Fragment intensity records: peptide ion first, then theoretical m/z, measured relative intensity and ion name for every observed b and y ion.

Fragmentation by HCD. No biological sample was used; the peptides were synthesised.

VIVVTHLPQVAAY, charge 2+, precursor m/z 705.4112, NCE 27
182.0812   54 y1
213.1598   47 b2
253.1183   52 y2
312.2282   17 b3
324.1554   15 y3
411.2966   4 b4
423.2238   4 y4
430.2737   1 b8++
494.3029   100 b9++
512.3442   2 b5
543.8372   90 b10++
579.3557   41 b11++
614.8743   7 b12++
648.3351   13 y6
649.4032   10 b6
761.4192   3 y7
762.4872   48 b7
859.5400   2 b8
898.4781   3 y8
987.5986   58 b9
999.5258   8 y9
1086.6670   36 b10
1098.5942   8 y10
1157.7041   31 b11
1197.6626   19 y11
1228.7412   12 b12

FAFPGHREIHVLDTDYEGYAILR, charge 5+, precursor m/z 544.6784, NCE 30
175.1190   18 y1
201.1472   3 y3++
219.1128   17 b2
288.2030   27 y2
318.1974   4 y5++
366.1812   3 b3
401.2871   39 y3
472.3242   91 y4
507.2650   6 b13+++
579.2899   22 b15+++
596.8041   11 b10++
646.3384   15 b11++
676.6585   3 b17+++
692.4090   57 y6
702.8804   8 b12++
760.3939   25 b13++
810.9177   5 b14++
821.4516   5 y7
868.4312   100 b15++
949.9628   15 b16++
1042.9949   7 b18++
1055.5421   4 b9

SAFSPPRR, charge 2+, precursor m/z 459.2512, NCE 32
159.0764   52 b2
175.1190   95 y1
263.1664   83 y4++
306.1448   57 b3
306.6824   52 y5++
331.2201   3 y2
380.2166   100 y6++
393.1768   16 b4
415.7352   41 y7++
428.2728   22 y3
490.2296   2 b5
525.3256   90 y4
612.3576   63 y5
743.3835   37 b7
759.4260   28 y6

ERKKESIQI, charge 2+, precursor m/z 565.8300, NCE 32
260.1605   17 y2
436.2534   25 b7++
500.2827   100 b8++
501.3087   13 y8++
671.3835   11 b5
871.4996   52 b7

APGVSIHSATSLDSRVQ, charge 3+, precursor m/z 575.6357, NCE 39
147.0764   12 y1
169.0972   13 b2
226.1186   14 b3
246.1448   4 y2
325.1870   2 b4
331.6847   2 b7++
375.2007   9 b8++
402.2459   3 y3
412.2191   3 b5
489.2780   100 y4
600.8020   13 y11++
604.3049   40 y5
657.3441   1 y12++
662.3621   2 b7
700.8600   3 y13++
717.3890   17 y6
749.3940   2 b8
750.3943   3 y14++
778.9050   5 y15++
804.4210   31 y7
827.4314   2 y16++
905.4687   36 y8
976.5058   26 y9
1063.5378   50 y10
1200.5967   17 y11
1313.6808   2 y12

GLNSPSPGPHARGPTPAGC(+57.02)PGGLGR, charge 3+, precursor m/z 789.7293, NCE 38
171.1128   30 b2
175.1190   25 y1
232.1404   7 y2
278.6637   11 y6++
285.1557   22 b3
372.1878   8 b4
556.3202   53 y6
614.8127   7 b13++
712.3648   19 y15++
716.3508   11 y7
773.3723   23 y8
780.8942   9 y16++
829.4206   19 y17++
844.4094   9 y9
857.9313   33 y18++
906.4578   100 y19++
941.4622   50 y10
949.9738   28 y20++
998.5001   97 y21++
1042.0161   19 y22++
1042.5099   17 y11
1099.0376   14 y23++
1139.5626   15 y12
1196.5841   31 y13

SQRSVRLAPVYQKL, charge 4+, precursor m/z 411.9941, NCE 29
132.1019   35 y1
260.1969   12 y2
276.1630   2 y4++
276.4997   1 b7+++
300.1788   4 b8+++
332.5297   1 b9+++
357.7039   4 b6++
363.2256   1 y9+++
374.2236   1 y6++
388.2554   3 y3
414.2459   3 b7++
449.7645   100 b8++
477.2928   1 y12+++
498.2909   4 b9++
547.8251   16 b10++
551.3188   10 y4
629.3568   1 b11++
995.5745   1 b9

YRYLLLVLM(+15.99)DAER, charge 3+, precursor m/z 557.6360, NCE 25
175.1190   7 y1
304.1616   4 y2
319.1341   10 y5++
320.1717   1 b2
355.2052   6 b5++
375.1987   12 y3
375.6762   58 y6++
411.7473   19 b6++
425.2104   20 y7++
461.2815   18 b7++
481.7524   5 y8++
490.2256   36 y4
517.8235   6 b8++
596.3191   11 b4
637.2610   90 y5
709.4032   52 b5
750.3451   98 y6
822.4872   100 b6
849.4135   34 y7
921.5557   75 b7
962.4976   6 y8
1034.6398   8 b8

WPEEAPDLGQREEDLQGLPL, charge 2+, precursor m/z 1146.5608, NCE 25
229.1547   88 y2
284.1393   5 b2
342.2387   3 y3
399.2602   1 y4
413.1819   7 b3
527.3188   2 y5
542.2245   10 b4
613.2617   22 b5
640.4028   3 y6
710.3144   1 b6
769.3495   1 b13++
825.3414   10 b7
826.8630   6 b14++
883.4050   8 b15++
938.4254   7 b8
947.4343   17 b16++
975.9451   27 b17++
995.4469   1 b9
1032.4871   100 b18++
1053.5211   6 y19++
1081.0134   3 b19++
1123.5055   2 b10
1169.6161   2 y10
1279.6066   1 b11
1297.6747   1 y11
1354.6962   5 y12
1408.6492   1 b12
1467.7802   7 y13
1537.6918   3 b13
1582.8071   1 y14
1652.7188   6 b14
1679.8599   18 y15
1750.8970   5 y16
1765.8027   3 b15
1879.9396   2 y17
1893.8613   1 b16
1950.8828   2 b17